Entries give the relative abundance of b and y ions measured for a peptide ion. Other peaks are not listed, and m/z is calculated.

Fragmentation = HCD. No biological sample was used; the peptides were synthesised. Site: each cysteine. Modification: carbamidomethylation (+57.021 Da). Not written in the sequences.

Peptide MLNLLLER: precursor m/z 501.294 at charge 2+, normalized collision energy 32
175.119 : 26% [y1]
245.132 : 16% [b2]
304.162 : 7% [y2]
359.175 : 16% [b3]
417.246 : 18% [y3]
530.330 : 38% [y4]
643.414 : 23% [y5]
757.457 : 100% [y6]
870.541 : 20% [y7]

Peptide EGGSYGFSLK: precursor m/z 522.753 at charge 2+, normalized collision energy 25
147.113 : 14% [y1]
187.071 : 3% [b2]
244.093 : 1% [b3]
260.197 : 7% [y2]
331.125 : 1% [b4]
347.229 : 24% [y3]
357.695 : 8% [y6^2]
401.211 : 5% [y7^2]
429.721 : 3% [y8^2]
458.232 : 1% [y9^2]
494.188 : 1% [b5]
494.297 : 13% [y4]
551.319 : 100% [y5]
698.278 : 1% [b7]
714.382 : 30% [y6]
785.310 : 1% [b8]
801.414 : 4% [y7]
858.436 : 7% [y8]
898.394 : 1% [b9]
915.457 : 4% [y9]

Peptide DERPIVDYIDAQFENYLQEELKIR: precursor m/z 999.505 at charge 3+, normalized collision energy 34
175.119 : 29% [y1]
245.077 : 4% [b2]
288.203 : 27% [y2]
401.178 : 24% [b3]
413.209 : 9% [b7^2]
416.298 : 26% [y3]
458.267 : 5% [y7^2]
494.740 : 22% [b8^2]
514.809 : 10% [y8^2]
529.382 : 25% [y4]
551.282 : 15% [b9^2]
596.340 : 6% [y9^2]
608.796 : 17% [b10^2]
611.315 : 16% [b5]
644.314 : 14% [b11^2]
653.362 : 6% [y10^2]
658.425 : 29% [y5]
708.344 : 6% [b12^2]
710.383 : 44% [b6]
717.883 : 4% [y11^2]
781.878 : 8% [b13^2]
787.467 : 46% [y6]
791.417 : 5% [y12^2]
825.410 : 100% [b7]
890.965 : 3% [y14^2]
915.526 : 74% [y7]
948.479 : 2% [y15^2]
984.952 : 8% [b16^2]
988.473 : 76% [b8]
1028.610 : 73% [y8]
1101.557 : 46% [b9]
1191.673 : 34% [y9]
1216.584 : 61% [b10]
1287.622 : 33% [b11]
1305.716 : 45% [y10]
1415.680 : 39% [b12]
1434.759 : 34% [y11]
1562.749 : 6% [b13]
1581.827 : 25% [y12]
1691.791 : 7% [b14]
1709.886 : 4% [y13]
1805.834 : 3% [b15]

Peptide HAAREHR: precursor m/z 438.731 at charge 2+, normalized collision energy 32
175.119 : 100% [y1]
209.103 : 20% [b2]
280.140 : 1% [b3]
312.178 : 32% [y2]
334.683 : 2% [y5^2]
351.675 : 4% [b6^2]
370.202 : 6% [y6^2]
436.242 : 8% [b4]
441.220 : 2% [y3]
565.284 : 20% [b5]
668.359 : 2% [y5]
702.343 : 20% [b6]
739.396 : 2% [y6]